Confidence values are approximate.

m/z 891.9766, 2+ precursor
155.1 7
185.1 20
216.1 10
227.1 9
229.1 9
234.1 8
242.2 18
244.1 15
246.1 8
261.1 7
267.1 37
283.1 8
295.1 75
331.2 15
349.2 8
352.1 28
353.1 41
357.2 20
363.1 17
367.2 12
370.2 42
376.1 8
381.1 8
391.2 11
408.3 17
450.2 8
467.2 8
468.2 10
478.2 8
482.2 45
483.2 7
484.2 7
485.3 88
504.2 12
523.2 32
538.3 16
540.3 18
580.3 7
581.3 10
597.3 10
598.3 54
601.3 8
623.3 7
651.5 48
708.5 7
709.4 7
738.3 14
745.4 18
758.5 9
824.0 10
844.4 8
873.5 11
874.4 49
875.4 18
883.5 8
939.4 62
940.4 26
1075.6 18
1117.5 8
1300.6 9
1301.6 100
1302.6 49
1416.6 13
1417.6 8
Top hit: K(+8.01)MVDPEK(+8.01)PQLGMIDR(+10.01)
ID confidence: 0.99
Not ruled out: none close
Mods: a heavy SILAC label on K1, a heavy SILAC label on K7 and a heavy SILAC label on R15
Molecular formula: C57[13C]18H129N13[15N]8O23S2
Calculated monoisotopic mass: 1781.9378 Da
Mass error: +0.5 ppm
Bond coverage: 8 of 14
Protein match: Poly [ADP-ribose] polymerase 1 (PARP1, P09874)
Residues: 142-156
Organism: Homo sapiens
Precursor neutral mass: 1781.939 Da
Fragment ions:
- 185.1: y1+
- 283.1: y2-NH3+
- 349.2: b3-H2O+
- 367.2: b3+
- 482.2: b4+
- 483.2: b4+ isotope
- 538.3: y9++
- 601.3: y5+
- 651.5: y11++
- 758.5: y13++
- 824.0: y14++
- 844.4: b7+
- 939.4: y8+
- 940.4: y8+ isotope
- 1075.6: y9+
- 1301.6: y11+
- 1302.6: y11+ isotope
- 1416.6: y12+
- 1417.6: y12+ isotope

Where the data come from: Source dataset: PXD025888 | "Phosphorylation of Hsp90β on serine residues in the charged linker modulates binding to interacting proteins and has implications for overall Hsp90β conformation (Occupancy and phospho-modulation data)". The biological source of the sample is Homo sapiens. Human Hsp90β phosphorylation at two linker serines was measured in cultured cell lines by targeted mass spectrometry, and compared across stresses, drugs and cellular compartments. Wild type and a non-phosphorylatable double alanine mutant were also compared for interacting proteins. Which instrument? Orbitrap Fusion. Fragment masses are of low resolution, good to about 0.5 m/z.